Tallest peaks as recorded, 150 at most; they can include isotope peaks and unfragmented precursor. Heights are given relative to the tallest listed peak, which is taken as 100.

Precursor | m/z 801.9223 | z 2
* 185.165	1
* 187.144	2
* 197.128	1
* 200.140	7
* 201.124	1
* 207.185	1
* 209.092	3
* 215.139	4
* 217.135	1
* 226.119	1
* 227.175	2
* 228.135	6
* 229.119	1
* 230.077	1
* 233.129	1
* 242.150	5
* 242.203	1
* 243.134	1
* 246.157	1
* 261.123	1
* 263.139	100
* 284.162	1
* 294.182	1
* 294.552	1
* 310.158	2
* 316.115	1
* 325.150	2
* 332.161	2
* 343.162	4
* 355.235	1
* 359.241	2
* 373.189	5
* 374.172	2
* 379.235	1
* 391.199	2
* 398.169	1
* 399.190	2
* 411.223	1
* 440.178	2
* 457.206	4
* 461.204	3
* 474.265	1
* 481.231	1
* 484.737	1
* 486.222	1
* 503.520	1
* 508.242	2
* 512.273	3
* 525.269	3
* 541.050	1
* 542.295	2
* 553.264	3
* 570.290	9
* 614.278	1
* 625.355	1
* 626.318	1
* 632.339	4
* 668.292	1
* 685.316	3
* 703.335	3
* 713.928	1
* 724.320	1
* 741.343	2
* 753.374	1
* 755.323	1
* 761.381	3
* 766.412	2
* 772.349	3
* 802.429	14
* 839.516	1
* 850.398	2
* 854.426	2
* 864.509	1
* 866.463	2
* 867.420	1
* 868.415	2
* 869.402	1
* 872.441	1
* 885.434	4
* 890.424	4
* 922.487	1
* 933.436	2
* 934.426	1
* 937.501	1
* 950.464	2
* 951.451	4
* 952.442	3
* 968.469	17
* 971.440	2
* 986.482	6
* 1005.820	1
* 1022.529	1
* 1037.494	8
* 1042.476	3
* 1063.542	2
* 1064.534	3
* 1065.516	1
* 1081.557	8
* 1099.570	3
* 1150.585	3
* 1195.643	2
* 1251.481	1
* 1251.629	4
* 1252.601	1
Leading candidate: NLDNIDSLTILQPF [high, 99%]
Modifications: none; Formula: C72H115N17O24; Theoretical neutral mass: 1601.8301 Da; Explained intensity: 61%; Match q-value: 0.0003; Protein match: ARF guanine-nucleotide exchange factor 2 (GEA2, P39993); Residues: 88-101; Taxon: Saccharomyces cerevisiae; Neutral mass: 1601.830 Da; Order not fixed by the main ion series: N1-L2, P13-F14
Peaks accounted for:
m/z 263.14: y2
m/z 391.20: y3
m/z 228.14: b2
m/z 343.16: b3
m/z 457.21: b4
m/z 570.29: b5
m/z 685.32: b6
m/z 772.35: b7
m/z 885.43: b8
m/z 986.48: b9
m/z 1099.57: b10
m/z 373.19: y3-H2O
m/z 374.17: y3-NH3
m/z 325.15: b3-H2O
m/z 440.18: b4-NH3
m/z 553.26: b5-NH3
m/z 668.29: b6-NH3
m/z 755.32: b7-NH3
m/z 867.42: b8-H2O
m/z 868.42: b8-NH3
m/z 968.47: b9-H2O
m/z 1081.56: b10-H2O
m/z 200.14: a2
m/z 542.30: a5
m/z 187.14: internal LT-CO
m/z 197.13: internal LT-H2O
m/z 201.12: internal SL
m/z 215.14: internal LT
m/z 226.12: internal QP
m/z 227.18: internal IL
m/z 229.12: internal LD
m/z 230.08: internal DN
m/z 242.15: internal LQ
m/z 355.24: internal ILQ

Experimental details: The sample was obtained from Saccharomyces cerevisiae. Experimental condition: material: affinity pull-down eluate. Enzyme: trypsin. Run on Orbitrap Fusion Lumos. Where isotope peaks gave a fragment's charge, it was converted to its singly charged m/z.